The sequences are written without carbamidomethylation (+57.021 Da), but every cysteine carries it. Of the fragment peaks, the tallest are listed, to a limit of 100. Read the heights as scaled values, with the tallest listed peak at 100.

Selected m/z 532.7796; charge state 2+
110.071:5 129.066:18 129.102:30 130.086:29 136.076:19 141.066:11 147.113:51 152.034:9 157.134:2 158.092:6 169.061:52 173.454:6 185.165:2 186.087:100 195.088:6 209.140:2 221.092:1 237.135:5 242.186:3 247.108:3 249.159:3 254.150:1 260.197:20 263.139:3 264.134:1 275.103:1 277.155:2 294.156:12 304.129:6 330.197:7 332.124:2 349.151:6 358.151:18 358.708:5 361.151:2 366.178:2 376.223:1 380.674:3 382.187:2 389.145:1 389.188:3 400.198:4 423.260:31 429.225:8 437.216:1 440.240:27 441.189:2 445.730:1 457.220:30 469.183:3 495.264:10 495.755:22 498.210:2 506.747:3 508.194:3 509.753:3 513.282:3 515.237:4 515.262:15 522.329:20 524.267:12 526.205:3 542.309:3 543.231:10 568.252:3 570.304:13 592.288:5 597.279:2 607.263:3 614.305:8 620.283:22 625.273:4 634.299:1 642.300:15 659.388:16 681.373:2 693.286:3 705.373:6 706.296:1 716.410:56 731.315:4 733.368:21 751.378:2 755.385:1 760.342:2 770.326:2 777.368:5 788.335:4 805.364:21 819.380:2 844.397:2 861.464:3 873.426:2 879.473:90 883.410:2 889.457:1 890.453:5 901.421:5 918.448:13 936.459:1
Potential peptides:
1) GQYGHVYLK: 99%
Precursor mass error: -0.4 ppm; Share of listed intensity explained: 77%; Cleavages seen: 7 of 8; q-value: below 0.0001; Protein match: Elongation factor G (fusA, A0AA86AJA1); Protein's organism: Sulfurospirillum multivorans; Order taken from the database: G1-Q2
Fragment matches: 186.087 -> b2, 879.473 -> y7, 716.410 -> y6, 169.061 -> b2-NH3, 147.113 -> y1, 423.260 -> y3, 129.102 -> y1-H2O, 457.220 -> int(YGHV), 130.086 -> y1-NH3, 440.240 -> y7 2+, 495.755 -> y8-NH3 2+, 805.364 -> b7, 522.329 -> y4, 260.197 -> y2, 136.076 -> imm(Y), 358.151 -> int(YGH), 659.388 -> y5, 642.300 -> b6, 918.448 -> b8, 524.267 -> p-NH3 2+, 294.156 -> int(GHV), 543.231 -> b5, 614.305 -> a6, 330.197 -> y5 2+, 158.092 -> a2, 195.088 -> int(GH), 349.151 -> b3, 890.453 -> a8, 777.368 -> a7, 110.071 -> imm(H), 358.708 -> y6 2+, 901.421 -> b8-NH3, 237.135 -> int(HV), 788.335 -> b7-NH3, 515.237 -> a5, 625.273 -> b6-NH3, 400.198 -> int(HVY), 249.159 -> int(YL-CO), 513.282 -> int(HVYL), 242.186 -> y2-H2O, 263.139 -> int(VY), 526.205 -> b5-NH3, 332.124 -> b3-NH3, 209.140 -> int(HV-CO), 277.155 -> int(YL), 389.145 -> b4-NH3, 221.092 -> int(YG), 376.223 -> int(VYL)

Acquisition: Species listed for the study: Sulfurospirillum multivorans and Sulfurospirillum cavolei NBRC 109482. Sample conditions: material: cells; extract: crude extract, short SDS gel cleanup. Proteins were proteolysed with trypsin. MS2 spectra: HCD, acquired on Orbitrap Fusion.